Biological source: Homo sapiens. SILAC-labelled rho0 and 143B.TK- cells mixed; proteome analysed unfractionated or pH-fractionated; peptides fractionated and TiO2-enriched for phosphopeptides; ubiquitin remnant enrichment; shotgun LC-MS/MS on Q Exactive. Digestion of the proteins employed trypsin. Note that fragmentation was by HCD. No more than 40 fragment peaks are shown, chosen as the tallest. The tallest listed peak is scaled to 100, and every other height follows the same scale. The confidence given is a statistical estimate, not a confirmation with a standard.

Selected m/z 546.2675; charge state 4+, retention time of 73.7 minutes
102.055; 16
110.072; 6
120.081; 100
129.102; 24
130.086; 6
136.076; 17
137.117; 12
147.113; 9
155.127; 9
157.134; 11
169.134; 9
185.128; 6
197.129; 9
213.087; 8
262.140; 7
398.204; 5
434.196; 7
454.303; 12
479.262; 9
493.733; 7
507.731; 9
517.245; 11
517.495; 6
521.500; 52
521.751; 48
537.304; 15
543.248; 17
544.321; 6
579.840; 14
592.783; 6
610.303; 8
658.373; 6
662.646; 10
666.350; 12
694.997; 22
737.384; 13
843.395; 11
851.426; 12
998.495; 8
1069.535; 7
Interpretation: VPDGKPENEFAFNAEFKDK [confident]
Modified residues: none
Chemical formula: C99H144N24O32
Cleavages seen: 11 of 18
Protein: Inorganic pyrophosphatase (PPA1, Q15181)
Protein positions: 195-213
Precursor neutral mass: 2181.041 Da
Assignments:
immonium E	102.055
immonium F	120.081
y1-H2O	129.102
y1-NH3	130.086
y1	147.113
a2	169.134
b2	197.129
int PD	213.087
y2	262.140
int PDGK	398.204
b5-H2O	479.262
y18⁴⁺	521.500
y18⁴⁺ 13C	521.751
y4	537.304
b11²⁺	592.783
y17³⁺	662.646
y5	666.350
y18³⁺	694.997
y6	737.384
y14²⁺	843.395
y7	851.426
y8	998.495
y9	1069.535